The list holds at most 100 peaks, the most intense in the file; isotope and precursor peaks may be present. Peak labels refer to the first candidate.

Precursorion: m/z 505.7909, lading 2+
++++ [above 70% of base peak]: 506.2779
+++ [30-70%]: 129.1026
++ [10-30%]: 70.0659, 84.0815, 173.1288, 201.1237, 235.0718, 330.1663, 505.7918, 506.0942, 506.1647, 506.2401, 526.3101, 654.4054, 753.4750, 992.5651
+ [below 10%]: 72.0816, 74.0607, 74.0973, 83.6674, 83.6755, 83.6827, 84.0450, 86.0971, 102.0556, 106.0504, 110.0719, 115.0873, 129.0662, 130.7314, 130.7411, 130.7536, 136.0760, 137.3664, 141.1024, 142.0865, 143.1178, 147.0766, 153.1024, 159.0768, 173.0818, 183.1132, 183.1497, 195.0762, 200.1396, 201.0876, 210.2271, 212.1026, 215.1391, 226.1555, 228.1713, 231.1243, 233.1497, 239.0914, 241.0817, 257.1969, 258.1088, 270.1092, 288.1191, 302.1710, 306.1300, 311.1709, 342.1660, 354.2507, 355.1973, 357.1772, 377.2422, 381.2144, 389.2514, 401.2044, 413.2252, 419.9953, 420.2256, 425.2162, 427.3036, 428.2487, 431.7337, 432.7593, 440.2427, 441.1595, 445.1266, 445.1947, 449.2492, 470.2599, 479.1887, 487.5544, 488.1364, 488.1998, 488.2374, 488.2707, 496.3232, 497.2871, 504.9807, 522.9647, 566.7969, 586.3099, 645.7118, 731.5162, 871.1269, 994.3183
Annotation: imm(K-NH3) at 84.0815, y4+ at 526.3101, y5+ at 654.4054, p++ at 505.7918, y6+ at 753.4750, b2+ at 258.1088, imm(V) at 72.0816, y3+ at 389.2514, a1+ at 102.0556, imm(H) at 110.0719, imm(E-H2O) at 84.0450, b7++ at 440.2427, imm(L/I) at 86.0971, b2-NH3+ at 241.0817, imm(T) at 74.0607, y7-NH3++ at 432.7593, b7-NH3++ at 431.7337, y2-H2O+ at 215.1391, b3+ at 357.1772, y2+ at 233.1497, y6++ at 377.2422
Assignment: EQVKHRTL - almost certain
Modifications: none; Monoisotopic mass: 1009.5669 Da; Precursor mass error: +0.4 ppm; Bonds covered: 6 of 7; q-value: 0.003; Precursor neutral mass: 1009.567 Da

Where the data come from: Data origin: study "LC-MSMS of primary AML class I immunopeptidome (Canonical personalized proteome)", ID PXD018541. Sample source (organism): Homo sapiens. Sample conditions: material: leukemic blasts; clinical group: acute myeloid leukemia; extract: MHC class I peptides. A protease was not used on the sample before the peptides were measured. Acquisition instrument: Q Exactive HF.